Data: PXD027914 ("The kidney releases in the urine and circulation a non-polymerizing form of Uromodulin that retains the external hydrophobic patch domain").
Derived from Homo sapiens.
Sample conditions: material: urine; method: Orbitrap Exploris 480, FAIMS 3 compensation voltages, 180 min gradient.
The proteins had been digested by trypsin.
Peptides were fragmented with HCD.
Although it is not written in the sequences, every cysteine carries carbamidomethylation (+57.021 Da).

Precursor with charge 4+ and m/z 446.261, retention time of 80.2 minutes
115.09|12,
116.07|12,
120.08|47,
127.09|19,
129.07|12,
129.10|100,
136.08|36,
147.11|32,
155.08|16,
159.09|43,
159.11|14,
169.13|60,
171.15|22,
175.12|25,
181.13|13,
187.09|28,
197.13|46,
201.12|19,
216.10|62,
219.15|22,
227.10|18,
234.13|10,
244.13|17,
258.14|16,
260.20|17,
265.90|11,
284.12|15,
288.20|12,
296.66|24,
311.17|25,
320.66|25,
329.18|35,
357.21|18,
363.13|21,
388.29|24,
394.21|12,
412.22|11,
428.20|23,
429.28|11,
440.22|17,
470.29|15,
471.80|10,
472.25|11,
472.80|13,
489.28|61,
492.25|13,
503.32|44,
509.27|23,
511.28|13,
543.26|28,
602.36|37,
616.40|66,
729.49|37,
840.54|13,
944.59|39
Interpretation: MKGPEPVVSQIIDKLK, probability 99%
Modified residues: none | Explained intensity: 38% | Backbone bonds with an ion: 10 of 15 | From protein: Glypican-3 (GPC3, P51654) | Location: 452-467 | Organism: Homo sapiens | Order not shown by the fragments: M1-E5
Assigned peaks: y1-H2O = 129.10, y1 = 147.11, y2 = 260.20, internal GPE = 284.12, internal SQI-H2O = 311.17, b6++ = 320.66, internal SQI = 329.18, internal IDK = 357.21, y3 = 388.29, internal KGPE = 412.22, y7++ = 429.28, y8++ = 472.80, y4 = 503.32, b5 = 543.26, y5 = 616.40, y6 = 729.49, y8 = 944.59